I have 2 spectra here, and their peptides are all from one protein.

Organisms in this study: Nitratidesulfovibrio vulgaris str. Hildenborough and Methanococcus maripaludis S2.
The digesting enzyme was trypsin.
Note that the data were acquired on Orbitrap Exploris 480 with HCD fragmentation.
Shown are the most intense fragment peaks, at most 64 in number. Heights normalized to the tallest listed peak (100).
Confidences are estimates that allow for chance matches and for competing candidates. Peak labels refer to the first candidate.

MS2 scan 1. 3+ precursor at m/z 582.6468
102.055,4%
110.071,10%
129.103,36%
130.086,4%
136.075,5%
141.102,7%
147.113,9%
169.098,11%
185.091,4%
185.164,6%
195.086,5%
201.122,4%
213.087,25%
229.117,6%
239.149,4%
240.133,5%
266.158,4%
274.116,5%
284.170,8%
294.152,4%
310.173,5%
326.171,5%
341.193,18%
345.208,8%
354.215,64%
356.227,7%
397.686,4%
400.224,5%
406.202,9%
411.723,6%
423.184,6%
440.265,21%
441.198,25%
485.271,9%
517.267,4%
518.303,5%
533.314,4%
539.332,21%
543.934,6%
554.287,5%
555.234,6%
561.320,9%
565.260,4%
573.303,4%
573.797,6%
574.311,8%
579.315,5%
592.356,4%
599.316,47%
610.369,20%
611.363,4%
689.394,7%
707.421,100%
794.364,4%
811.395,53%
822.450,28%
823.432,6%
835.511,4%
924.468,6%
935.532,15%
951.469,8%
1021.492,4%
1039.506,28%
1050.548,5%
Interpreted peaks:
- y1, 147.113
- y2, 284.170
- y3, 341.193
- y4, 440.265
- y5, 539.332
- y6, 610.369
- y7, 707.421
- y7^2+, 354.215
- y8, 822.450
- y8^2+, 411.723
- y9, 935.532
- y10, 1050.548
- y11^2+, 574.311
- b3, 356.227
- b4, 485.271
- b5, 599.316
- b7, 811.395
- b7^2+, 406.202
- b8, 924.468
- b9, 1039.506
- y1-H2O, 129.103
- y1-NH3, 130.086
- y10-NH3^2+, 517.267
- b2-H2O, 239.149
- b2-NH3, 240.133
- b7-NH3, 794.364
- b7-NH3^2+, 397.686
- b9-H2O, 1021.492
- int PA-CO, 141.102
- int PA, 169.098
- int PD-CO, 185.091
- int GH, 195.086
- int VE-CO, 201.122
- int PD, 213.087
- int VE, 229.117
- int PDL, 326.171
- int PDLD, 441.198
- immonium E, 102.055
- immonium H, 110.071
ID: KQVENPDLDPAVVGHK
Assignment confidence: 99%

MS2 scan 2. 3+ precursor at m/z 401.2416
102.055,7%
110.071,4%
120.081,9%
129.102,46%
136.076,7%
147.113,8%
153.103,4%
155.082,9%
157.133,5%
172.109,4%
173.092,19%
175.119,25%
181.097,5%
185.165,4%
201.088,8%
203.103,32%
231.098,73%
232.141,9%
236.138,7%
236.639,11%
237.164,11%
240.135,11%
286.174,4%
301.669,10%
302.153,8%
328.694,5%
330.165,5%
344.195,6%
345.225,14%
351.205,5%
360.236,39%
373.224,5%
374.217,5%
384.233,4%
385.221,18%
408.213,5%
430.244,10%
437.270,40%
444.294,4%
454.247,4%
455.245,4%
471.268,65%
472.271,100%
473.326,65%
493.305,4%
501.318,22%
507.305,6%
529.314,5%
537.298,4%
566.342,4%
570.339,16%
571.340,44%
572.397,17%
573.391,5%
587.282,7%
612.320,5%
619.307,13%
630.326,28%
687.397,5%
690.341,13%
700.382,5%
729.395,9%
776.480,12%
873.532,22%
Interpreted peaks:
- y1, 147.113
- y3, 360.236
- y4, 473.326
- y4^2+, 237.164
- y7, 776.480
- y8, 873.532
- y8^2+, 437.270
- y9^2+, 501.318
- b2, 201.088
- b6, 630.326
- b7, 729.395
- y1-H2O, 129.102
- y3-NH3^2+, 172.109
- b6-H2O, 612.320
- a2, 173.092
- int PGF, 302.153
- int KPGF, 430.244
- immonium E, 102.055
- immonium F, 120.081
ID: AEKPGFVIGRK
Assignment confidence: 99%

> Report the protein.
Small ribosomal subunit protein uS3 (rps3, Q6LXE7, Methanococcus maripaludis).

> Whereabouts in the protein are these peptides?
AEKPGFVIGRK (47-57), KQVENPDLDPAVVGHK (82-97).

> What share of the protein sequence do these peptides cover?
13% of the protein: 27 of 211 residues.